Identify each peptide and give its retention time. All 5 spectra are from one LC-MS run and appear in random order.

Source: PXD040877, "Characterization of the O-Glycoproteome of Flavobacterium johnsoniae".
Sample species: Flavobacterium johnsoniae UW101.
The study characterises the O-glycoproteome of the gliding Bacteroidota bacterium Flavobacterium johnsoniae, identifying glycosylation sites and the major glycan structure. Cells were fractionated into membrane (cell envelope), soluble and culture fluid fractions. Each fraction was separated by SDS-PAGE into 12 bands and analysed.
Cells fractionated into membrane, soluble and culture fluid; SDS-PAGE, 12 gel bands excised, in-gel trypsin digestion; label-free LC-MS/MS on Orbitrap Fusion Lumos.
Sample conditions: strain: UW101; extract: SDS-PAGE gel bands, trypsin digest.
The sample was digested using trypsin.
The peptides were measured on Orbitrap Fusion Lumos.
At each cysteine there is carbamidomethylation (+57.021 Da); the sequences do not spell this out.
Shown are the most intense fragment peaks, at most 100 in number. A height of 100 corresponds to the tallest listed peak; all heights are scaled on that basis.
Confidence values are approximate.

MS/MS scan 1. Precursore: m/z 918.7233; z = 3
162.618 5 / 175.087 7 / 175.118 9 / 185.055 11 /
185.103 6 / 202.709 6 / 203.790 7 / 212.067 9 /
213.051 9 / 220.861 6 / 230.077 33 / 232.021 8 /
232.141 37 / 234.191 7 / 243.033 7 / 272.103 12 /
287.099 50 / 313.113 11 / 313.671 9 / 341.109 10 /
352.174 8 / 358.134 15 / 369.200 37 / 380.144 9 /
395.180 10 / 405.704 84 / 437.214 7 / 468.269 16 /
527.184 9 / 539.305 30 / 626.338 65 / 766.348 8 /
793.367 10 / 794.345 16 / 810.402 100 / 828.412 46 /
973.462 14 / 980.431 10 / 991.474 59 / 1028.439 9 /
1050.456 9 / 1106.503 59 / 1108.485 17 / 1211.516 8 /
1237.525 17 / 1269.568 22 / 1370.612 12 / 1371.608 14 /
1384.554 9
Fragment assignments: 175.118 is y1, 185.103 is y3^2, 212.067 is b2-H2O, 213.051 is b2-NH3, 230.077 is b2, 232.141 is y2, 287.099 is b3, 313.671 is y6^2, 341.109 is b4-NH3, 352.174 is y3-NH3, 358.134 is b4, 369.200 is y3, 380.144 is internal TYD, 405.704 is y7-H2O^2, 437.214 is internal LDAH, 468.269 is y4, 527.184 is internal M[+15.9949]TYD, 539.305 is y5, 626.338 is y6, 766.348 is a8, 794.345 is b8, 810.402 is y7-H2O, 828.412 is y7, 973.462 is y8-H2O, 980.431 is b9, 991.474 is y8, 1106.503 is y9, 1108.485 is b11, 1237.525 is b12, 1269.568 is y10, 1370.612 is y11, 1371.608 is y11 13C, 1384.554 is b13
Candidate sequences:
1. DNGALDAHWGAEM[+15.9949]TYDYW[+15.9949]SAVHGR 0.90
tR = 32.4 min

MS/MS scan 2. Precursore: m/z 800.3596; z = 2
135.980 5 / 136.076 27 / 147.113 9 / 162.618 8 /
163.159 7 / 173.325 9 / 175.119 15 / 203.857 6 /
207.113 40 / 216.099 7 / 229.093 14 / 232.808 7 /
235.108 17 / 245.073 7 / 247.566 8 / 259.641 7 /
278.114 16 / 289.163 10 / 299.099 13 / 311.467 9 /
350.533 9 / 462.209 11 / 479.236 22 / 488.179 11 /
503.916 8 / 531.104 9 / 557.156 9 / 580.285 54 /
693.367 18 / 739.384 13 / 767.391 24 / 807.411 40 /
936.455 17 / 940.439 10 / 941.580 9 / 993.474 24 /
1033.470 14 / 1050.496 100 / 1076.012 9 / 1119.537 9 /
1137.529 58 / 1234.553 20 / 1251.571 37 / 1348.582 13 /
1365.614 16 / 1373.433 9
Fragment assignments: 136.076 is imm Y, 175.119 is y1, 207.113 is a2, 229.093 is internal NN, 235.108 is b2, 278.114 is internal YN, 289.163 is y2, 462.209 is y3-NH3, 479.236 is y3, 580.285 is y4, 693.367 is y5, 807.411 is y6, 936.455 is y7, 993.474 is y8, 1033.470 is y9-NH3, 1050.496 is y9, 1137.529 is y10, 1234.553 is y11-NH3, 1251.571 is y11, 1348.582 is y12-NH3, 1365.614 is y12
Candidate sequences:
1. AYNNSGGENITW[+3.9949]NR 0.90
tR = 25.5 min

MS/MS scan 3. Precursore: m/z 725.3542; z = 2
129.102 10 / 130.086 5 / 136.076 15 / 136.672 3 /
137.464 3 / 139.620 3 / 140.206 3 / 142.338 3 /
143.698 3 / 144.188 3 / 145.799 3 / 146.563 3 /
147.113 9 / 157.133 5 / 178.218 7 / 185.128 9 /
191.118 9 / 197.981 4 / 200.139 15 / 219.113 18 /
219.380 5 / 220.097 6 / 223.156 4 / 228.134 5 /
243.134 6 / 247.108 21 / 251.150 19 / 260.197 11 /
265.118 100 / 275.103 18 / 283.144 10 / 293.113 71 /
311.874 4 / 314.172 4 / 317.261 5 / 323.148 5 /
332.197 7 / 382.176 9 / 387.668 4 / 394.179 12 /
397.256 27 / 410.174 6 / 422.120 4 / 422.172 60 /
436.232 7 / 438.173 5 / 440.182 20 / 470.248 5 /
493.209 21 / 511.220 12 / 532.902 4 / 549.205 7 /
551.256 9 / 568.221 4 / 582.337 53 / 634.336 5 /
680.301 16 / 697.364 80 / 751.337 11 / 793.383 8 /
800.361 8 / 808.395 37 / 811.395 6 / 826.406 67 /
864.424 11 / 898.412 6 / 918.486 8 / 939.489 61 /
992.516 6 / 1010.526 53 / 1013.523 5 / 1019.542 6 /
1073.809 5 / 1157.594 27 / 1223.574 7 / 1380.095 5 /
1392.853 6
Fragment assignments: 129.102 is y1-H2O, 130.086 is y1-NH3, 136.076 is imm Y, 147.113 is y1, 157.133 is internal AL-CO, 185.128 is internal AL, 191.118 is internal FA-CO, 219.113 is internal FA, 223.156 is internal HL-CO, 243.134 is internal LE, 251.150 is internal HL, 260.197 is y2, 265.118 is a2, 275.103 is b2-H2O, 293.113 is b2, 314.172 is internal ALE, 323.148 is internal GQH, 332.197 is internal FAL, 382.176 is internal YFA, 397.256 is y3, 422.172 is b3-H2O, 436.232 is internal GQHL, 438.173 is internal N[+0.9840]GQH, 440.182 is b3, 470.248 is y8^2, 493.209 is b4-H2O, 511.220 is b4, 582.337 is y5, 697.364 is y6, 808.395 is y7-H2O, 826.406 is y7, 939.489 is y8, 992.516 is y9-H2O, 1010.526 is y9, 1157.594 is y10
Candidate sequences:
1. EYFALEN[+0.9840]GQHLK 0.99
tR = 30.4 min

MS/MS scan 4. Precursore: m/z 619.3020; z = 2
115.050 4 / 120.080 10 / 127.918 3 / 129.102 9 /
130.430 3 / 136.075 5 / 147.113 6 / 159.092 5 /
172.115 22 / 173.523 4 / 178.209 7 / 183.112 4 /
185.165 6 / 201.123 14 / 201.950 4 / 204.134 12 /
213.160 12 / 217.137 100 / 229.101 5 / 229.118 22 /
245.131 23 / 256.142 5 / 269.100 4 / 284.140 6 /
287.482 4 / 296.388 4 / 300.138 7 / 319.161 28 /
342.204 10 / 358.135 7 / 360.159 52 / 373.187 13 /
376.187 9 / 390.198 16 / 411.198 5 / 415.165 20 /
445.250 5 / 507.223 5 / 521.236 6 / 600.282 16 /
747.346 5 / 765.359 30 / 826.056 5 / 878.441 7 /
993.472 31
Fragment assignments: 120.080 is imm F, 129.102 is y1-H2O, 147.113 is y1, 201.123 is internal ID-CO, 204.134 is y2, 217.137 is a2, 229.101 is internal PM, 229.118 is internal ID, 245.131 is b2, 300.138 is internal PMA, 319.161 is y3, 342.204 is internal IDL, 360.159 is b3, 376.187 is internal DLF, 390.198 is y4, 415.165 is internal PMAN[+0.9840], 521.236 is y5, 765.359 is y7, 878.441 is y8, 993.472 is y9
Candidate sequences:
1. MIDLFPMAN[+0.9840]GK 0.99
tR = 42.6 min

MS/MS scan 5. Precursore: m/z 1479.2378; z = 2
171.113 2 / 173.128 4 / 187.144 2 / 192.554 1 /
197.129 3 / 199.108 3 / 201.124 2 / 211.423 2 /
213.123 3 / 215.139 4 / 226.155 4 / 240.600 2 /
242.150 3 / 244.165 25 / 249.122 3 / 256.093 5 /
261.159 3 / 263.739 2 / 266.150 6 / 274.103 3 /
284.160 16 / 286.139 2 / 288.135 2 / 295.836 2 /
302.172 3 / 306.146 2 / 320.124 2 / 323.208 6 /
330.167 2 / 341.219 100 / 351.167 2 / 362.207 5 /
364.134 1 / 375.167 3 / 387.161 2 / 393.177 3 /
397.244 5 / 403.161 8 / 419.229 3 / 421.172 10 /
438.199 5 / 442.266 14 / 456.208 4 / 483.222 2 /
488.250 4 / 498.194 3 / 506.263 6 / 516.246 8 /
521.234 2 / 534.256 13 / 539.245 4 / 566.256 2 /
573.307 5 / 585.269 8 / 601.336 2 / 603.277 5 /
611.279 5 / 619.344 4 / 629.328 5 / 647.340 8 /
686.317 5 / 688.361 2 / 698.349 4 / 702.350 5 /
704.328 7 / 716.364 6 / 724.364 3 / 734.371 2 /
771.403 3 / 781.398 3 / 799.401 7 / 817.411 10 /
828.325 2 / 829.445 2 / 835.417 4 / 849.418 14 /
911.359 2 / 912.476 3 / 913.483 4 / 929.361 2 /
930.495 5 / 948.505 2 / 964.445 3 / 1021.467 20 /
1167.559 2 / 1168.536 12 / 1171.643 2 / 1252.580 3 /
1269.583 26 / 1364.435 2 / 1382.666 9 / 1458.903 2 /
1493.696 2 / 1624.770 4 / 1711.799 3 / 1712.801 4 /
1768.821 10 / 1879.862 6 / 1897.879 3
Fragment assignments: 171.113 is internal TP-CO, 173.128 is internal SI-CO, 187.144 is a2, 197.129 is b2-H2O, 199.108 is internal TP, 201.124 is internal SI, 215.139 is b2, 226.155 is y2-H2O, 242.150 is internal LQ, 244.165 is y2, 249.122 is internal TF, 256.093 is internal N[+0.9840]GT-H2O, 261.159 is internal FI, 274.103 is internal N[+0.9840]GT, 284.160 is b3-H2O, 286.139 is internal IN[+0.9840]G, 288.135 is internal GTF-H2O, 302.172 is b3, 306.146 is internal GTF, 320.124 is internal FGD, 323.208 is y3-H2O, 341.219 is y3, 362.207 is internal TFI, 387.161 is internal QGSN, 397.244 is b4-H2O, 419.229 is internal GTFI, 421.172 is internal N[+0.9840]GTF, 442.266 is y4, 573.307 is y5, 702.350 is y6, 817.411 is b8-H2O, 835.417 is b8, 849.418 is y7, 930.495 is b9-H2O, 948.505 is b9, 964.445 is y8, 1021.467 is y9, 1168.536 is y10, 1171.643 is b11-H2O, 1269.583 is y11, 1382.666 is y12, 1493.696 is y13-NH3, 1624.770 is y14, 1711.799 is y15, 1712.801 is y15 13C, 1768.821 is y16, 1879.862 is y17-NH3
Candidate sequences:
1. ITSIN[+0.9840]GTFILQGSNQITFGDFEMTPPK 0.95
tR = 50.7 min